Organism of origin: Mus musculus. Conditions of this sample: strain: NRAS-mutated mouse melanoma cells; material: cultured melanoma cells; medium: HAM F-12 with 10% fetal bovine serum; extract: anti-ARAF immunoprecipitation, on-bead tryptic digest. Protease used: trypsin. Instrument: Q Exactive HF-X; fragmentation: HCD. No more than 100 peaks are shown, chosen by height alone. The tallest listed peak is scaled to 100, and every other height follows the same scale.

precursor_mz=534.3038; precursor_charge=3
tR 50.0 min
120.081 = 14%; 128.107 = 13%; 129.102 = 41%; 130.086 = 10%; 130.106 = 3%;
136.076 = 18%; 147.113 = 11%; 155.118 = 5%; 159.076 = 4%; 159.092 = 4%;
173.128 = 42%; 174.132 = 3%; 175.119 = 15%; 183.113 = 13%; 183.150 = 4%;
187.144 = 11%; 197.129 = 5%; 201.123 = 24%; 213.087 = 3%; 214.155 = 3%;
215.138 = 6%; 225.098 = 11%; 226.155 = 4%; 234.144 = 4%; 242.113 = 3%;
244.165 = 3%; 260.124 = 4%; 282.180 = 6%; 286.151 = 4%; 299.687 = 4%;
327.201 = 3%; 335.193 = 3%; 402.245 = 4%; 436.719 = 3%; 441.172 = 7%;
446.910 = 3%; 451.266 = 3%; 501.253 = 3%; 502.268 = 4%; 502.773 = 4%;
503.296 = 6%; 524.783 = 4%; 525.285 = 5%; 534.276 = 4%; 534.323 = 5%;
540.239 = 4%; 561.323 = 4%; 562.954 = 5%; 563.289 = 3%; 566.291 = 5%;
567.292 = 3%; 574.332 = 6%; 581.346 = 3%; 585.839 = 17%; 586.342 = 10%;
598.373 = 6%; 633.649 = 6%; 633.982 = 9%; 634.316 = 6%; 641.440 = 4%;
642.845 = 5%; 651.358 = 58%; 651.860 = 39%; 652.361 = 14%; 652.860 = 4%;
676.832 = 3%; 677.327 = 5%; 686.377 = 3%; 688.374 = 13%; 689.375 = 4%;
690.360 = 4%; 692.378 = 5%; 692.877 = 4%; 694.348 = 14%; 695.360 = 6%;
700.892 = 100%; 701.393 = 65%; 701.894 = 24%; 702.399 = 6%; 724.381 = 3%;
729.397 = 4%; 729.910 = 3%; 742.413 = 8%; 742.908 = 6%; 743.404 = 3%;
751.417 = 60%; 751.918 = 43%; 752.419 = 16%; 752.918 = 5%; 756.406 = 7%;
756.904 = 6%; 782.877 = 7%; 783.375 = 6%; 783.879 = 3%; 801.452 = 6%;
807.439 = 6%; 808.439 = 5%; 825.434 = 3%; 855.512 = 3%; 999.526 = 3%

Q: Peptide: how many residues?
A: Peptide length = 14 residues.

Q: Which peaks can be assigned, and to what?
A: 175.119 is y1 +R | 402.245 is y3 +VQ | 503.296 is y4 +T | 574.332 is y5 +A | 688.374 is y6 +N | 801.452 is y7 +L | 585.839 is y10^2 +NRV | 651.358 is y11^2 +M | 700.892 is y12^2 +V | 751.417 is y13^2 +T | 201.123 is b2 +VT | 286.151 is y2-17 | 642.845 is y11-17^2 | 692.378 is y12-17^2 | 742.413 is y13-18^2 | 183.113 is b2-18 | 282.180 is b3-18 | 173.128 is a2 | 327.201 is internal-VLN | 174.132 is a2 iso1 | 586.342 is y10^2 iso1 | 651.860 is y11^2 iso1 | 652.361 is y11^2 iso2 | 652.860 is y11^2 iso3 | 689.375 is y6 iso1 | 692.877 is y12-17^2 iso1 | 701.393 is y12^2 iso1 | 701.894 is y12^2 iso2 | 702.399 is y12^2 iso3 | 742.908 is y13-18^2 iso1 | 743.404 is y13-18^2 iso2 | 751.918 is y13^2 iso1 | 752.419 is y13^2 iso2 | 752.918 is y13^2 iso3

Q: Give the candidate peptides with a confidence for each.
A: VTVMNRVLNATVQR
Probability correct: 0.99
Apparently also in the isolation window: TGTIQDYIR [z=2] - 159.076 is b2 | 260.124 is b3 | 451.266 is y3 | 566.291 is y4 | 694.348 is y5 | 807.439 is y6